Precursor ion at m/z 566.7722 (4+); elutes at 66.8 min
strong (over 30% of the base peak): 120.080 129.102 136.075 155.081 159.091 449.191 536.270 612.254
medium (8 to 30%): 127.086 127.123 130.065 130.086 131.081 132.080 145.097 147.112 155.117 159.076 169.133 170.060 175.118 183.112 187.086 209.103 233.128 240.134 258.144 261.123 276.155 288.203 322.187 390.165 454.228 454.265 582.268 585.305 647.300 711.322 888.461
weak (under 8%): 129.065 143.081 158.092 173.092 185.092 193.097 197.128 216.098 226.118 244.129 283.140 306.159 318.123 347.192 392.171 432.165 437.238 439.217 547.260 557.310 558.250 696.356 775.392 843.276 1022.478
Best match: [Delta:H(2)C(2)]-KLGEMWNNTAADDKQPYEK
Confidence in the match: highly likely, 90%
Mods: an acetaldehyde adduct on the N-terminus; Calculated monoisotopic mass: 2263.0579 Da; Mass error: +0.8 ppm; Explained intensity: 45%; Bond coverage: 10 of 18; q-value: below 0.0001; Residues whose order the peaks leave open: L2-E4, W6-A10, D13-Q15
What each peak is:
147.112  y1
276.155  y2
439.217  y3
536.270  y4
454.228  y7²⁺
1022.478  y8
547.260  y9²⁺
155.117  b1
454.265  b4
585.305  b5
129.102  y1-H2O
130.086  y1-NH3
258.144  y2-H2O
775.392  y6-NH3
437.238  b4-NH3
127.123  a1
557.310  a5
226.118  int(TAA-H2O)
244.129  int(TAA)
390.165  int(PYE)
432.165  int(MWN)
136.075  immonium Y
159.091  immonium W

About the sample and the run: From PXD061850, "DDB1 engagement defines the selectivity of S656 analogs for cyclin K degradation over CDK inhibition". Sample organism: Homo sapiens. Peptides were generated by digestion with trypsin. Run on Q Exactive HF, fragmented with HCD.